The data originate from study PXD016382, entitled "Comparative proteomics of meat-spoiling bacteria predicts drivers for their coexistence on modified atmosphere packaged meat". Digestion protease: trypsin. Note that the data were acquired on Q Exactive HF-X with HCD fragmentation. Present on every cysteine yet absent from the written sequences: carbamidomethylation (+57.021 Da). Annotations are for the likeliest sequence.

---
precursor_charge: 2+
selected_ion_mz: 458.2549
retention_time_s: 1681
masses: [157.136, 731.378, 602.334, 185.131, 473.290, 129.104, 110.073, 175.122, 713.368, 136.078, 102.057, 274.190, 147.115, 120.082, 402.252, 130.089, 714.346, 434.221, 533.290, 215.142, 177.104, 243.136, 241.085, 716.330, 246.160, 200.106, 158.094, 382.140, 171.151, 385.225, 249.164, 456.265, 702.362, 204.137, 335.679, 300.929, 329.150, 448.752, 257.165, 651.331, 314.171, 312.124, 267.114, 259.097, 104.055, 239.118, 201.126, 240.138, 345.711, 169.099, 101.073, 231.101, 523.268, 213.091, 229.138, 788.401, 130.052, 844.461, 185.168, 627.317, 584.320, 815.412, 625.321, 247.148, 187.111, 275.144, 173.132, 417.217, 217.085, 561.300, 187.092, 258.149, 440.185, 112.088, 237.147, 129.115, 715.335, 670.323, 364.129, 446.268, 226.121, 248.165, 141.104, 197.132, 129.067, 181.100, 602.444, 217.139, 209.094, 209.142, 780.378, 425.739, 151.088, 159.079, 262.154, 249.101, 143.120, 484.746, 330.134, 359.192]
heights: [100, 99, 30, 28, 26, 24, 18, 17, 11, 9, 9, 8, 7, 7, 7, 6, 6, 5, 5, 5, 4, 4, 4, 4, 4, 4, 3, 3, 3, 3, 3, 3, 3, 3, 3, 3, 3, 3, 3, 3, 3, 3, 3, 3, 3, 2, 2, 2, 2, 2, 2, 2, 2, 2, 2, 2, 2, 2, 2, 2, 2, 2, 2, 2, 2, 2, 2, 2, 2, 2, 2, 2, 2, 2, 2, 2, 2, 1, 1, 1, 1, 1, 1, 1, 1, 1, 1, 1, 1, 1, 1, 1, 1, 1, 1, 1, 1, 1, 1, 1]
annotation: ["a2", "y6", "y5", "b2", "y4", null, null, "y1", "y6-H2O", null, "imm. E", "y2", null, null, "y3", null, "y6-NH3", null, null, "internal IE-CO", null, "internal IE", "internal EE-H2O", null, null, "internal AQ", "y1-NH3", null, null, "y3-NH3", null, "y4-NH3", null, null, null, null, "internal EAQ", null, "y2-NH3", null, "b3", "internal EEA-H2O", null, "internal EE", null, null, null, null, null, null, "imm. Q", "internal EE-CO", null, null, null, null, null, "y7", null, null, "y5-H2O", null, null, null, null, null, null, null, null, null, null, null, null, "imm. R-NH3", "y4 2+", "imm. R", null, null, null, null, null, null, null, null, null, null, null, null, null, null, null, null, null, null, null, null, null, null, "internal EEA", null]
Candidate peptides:
* AIEEAQVR [0.99]
Modifications: none
Molecular formula: C38H66N12O14
Cleavages seen: 7 of 7
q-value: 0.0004
From protein: Amidase (RAK27_03620, A0AAW9K5X1)
Protein positions: 49-56
Protein's organism: Carnobacterium maltaromaticum
Measured neutral mass: 914.495 Da
Residues whose order the peaks leave open: none